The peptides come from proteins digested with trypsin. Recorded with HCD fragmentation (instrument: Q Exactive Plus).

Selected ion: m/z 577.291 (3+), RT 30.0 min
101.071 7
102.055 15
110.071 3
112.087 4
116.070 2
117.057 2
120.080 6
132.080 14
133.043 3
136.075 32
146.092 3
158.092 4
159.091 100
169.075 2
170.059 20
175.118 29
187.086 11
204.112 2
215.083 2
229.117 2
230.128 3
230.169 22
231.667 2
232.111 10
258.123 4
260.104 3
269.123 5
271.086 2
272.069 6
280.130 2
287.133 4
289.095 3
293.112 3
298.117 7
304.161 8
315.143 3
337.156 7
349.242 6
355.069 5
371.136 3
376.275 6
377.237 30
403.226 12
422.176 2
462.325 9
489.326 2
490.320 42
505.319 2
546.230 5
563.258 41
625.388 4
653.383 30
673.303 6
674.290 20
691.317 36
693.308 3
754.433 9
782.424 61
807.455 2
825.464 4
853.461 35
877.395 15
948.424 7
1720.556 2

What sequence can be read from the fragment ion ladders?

Precursor: m/z 577.291; charge: 3+; neutral mass: 1728.851 Da.

y series read C-terminus first; origin at water plus a proton (19.018):
y1 175.118: +156.100 = R
y2 304.161: +129.043 = E
y3 403.226: +99.065 = V
y4 563.258: +160.032 = C(+57.02)
y5 691.317: +128.059 = Q
y6 877.395: +186.078 = W
y7 948.424: +71.029 = A
From: last y ion; to: whole peptide (MH+); difference: 781.43 = a gap of unknown composition

b series (read from the N-terminus; start 1.007, a proton):
b1 377.237: +376.230 = F with the terminal +229.16
b2 490.320: +113.083 = L/I
b3 653.383: +163.063 = Y
b4 782.424: +129.041 = E
b5 853.461: +71.037 = A

Peptide match [+229.1629]-FIYEAWQC[+57.0215]VER; calc. mass 1728.850 Da. The masses do not tell L from I, so that choice is not read from the ladders.

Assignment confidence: near certain, 99%
What each peak is: Q immonium at 101.071 | E immonium at 102.055 | R-17 immonium at 112.087 | F immonium at 120.080 | C(cam) immonium at 133.043 | Y immonium at 136.075 | y1-17 at 158.092 | W immonium at 159.091 | y1 at 175.118 | int(VE) at 229.117 | int(AW-28) at 230.128 | whole tag at 230.169 | int(C[+57.0215]V-28) at 232.111 | int(AW) at 258.123 | int(C[+57.0215]V) at 260.104 | y2-17 at 287.133 | int(QC[+57.0215]) at 289.095 | int(YE) at 293.112 | y2 at 304.161 | int(WQ) at 315.143 | y5-18^2 at 337.156 | a1 at 349.242 | b1 at 377.237 | y3 at 403.226 | a2 at 462.325 | b2 at 490.320 | y4-17 at 546.230 | y4 at 563.258 | a3 at 625.388 | b3 at 653.383 | y5-18 at 673.303 | y5-17 at 674.290 | y5 at 691.317 | a4 at 754.433 | b4 at 782.424 | a5 at 825.464 | b5 at 853.461 | y6 at 877.395 | y7 at 948.424